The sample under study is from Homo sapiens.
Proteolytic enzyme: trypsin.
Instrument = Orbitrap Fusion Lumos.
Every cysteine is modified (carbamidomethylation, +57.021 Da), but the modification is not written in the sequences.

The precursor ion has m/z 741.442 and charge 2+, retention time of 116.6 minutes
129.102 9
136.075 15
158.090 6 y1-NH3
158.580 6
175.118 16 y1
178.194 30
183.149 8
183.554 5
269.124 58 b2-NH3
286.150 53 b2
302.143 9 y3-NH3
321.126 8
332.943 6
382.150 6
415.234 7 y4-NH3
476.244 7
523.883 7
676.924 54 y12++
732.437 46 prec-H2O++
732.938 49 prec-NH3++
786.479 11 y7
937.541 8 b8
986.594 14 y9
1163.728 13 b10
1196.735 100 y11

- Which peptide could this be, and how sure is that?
  ERPLSLLQLLGSR
Confidence: very strong, 99%

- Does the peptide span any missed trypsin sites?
  No site was missed.

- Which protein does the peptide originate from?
  Solute carrier family 2, facilitated glucose transporter member 4 (SLC2A4, P14672), residues 270 to 282.